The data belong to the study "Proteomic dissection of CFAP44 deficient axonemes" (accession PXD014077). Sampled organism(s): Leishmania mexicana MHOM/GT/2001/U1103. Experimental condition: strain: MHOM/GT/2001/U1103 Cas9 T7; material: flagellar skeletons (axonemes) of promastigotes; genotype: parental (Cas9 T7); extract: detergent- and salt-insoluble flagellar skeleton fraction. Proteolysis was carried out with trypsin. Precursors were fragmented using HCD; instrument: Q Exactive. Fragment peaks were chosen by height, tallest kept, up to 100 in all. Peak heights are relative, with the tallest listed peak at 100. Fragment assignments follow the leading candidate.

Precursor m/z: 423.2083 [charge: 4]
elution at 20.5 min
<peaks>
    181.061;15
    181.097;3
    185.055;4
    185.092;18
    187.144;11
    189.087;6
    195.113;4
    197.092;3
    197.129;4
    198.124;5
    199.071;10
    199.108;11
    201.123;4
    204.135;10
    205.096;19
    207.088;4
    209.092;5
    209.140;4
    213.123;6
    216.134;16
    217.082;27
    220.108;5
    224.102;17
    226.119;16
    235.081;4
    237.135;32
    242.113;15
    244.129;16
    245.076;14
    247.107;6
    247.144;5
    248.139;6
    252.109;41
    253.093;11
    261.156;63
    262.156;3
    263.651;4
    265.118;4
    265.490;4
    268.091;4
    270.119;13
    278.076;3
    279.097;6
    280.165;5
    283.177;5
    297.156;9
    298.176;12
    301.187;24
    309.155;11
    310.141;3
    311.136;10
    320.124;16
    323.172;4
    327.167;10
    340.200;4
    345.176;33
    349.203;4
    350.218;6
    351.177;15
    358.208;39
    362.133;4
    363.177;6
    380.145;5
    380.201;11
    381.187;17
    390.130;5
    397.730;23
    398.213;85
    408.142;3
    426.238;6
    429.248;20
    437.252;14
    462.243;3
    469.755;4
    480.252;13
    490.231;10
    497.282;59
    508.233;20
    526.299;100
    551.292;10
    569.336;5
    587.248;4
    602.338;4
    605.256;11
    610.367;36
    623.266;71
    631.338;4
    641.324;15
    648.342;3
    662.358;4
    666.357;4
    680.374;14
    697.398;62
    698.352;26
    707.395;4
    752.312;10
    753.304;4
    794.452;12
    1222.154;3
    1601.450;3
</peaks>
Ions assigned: y3 at 398.213; b5 at 623.266; y2 at 261.156; y6 at 697.398; y4 at 497.282; int. HN at 252.109; y5 at 610.367; b3 at 345.176; int. VH at 237.135; int. SE at 217.082; y7(2+) at 397.730; int. PS at 185.092; int. SGP-H2O at 224.102; y3-NH3 at 381.187; b2 at 216.134; y2-NH3 at 244.129; int. SGP at 242.113; int. VHN at 351.177; y6-NH3 at 680.374; int. SIVH at 437.252; int. DE at 245.076; y4-NH3 at 480.252; int. PSI at 298.176; y7 at 794.452; b2-NH3 at 199.108; y3-H2O at 380.201; b5-H2O at 605.256; b4-H2O at 490.231; b6 at 752.312; b3-H2O at 327.167; int. SE-H2O at 199.071; int. IVH at 350.218; int. SE-CO at 189.087; y8(2+) at 426.238; int. YD at 279.097; b2-H2O at 198.124; int. EYD-H2O at 390.130; int. SEY at 380.145; int. PSI-H2O at 280.165; y9(2+) at 469.755; y7(3+) at 265.490; int. SEY-H2O at 362.133; int. SI at 201.123; int. VH-CO at 209.140; y6(2+) at 349.203; y6-H2O(2+) at 340.200; int. EYD at 408.142; int. PSIVHN at 648.342
Peptide: KSEYDESGPSIVHNK
Assignment confidence: 99%
Modifications: none
Chemical formula: C72H112N20O27
Matched intensity: 62%
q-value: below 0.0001
Source protein: Actin (LMXM_04_1230, E9AKA4)
Residues: 344-358
Looks chimeric with: FGDPAGPGK, 2+, precursor 423.21. Ions: y2 at 204.135; b2 at 205.096; y3 at 301.187; b3 at 320.124; y4 at 358.208; y5 at 429.248; y6 at 526.299; y7 at 641.324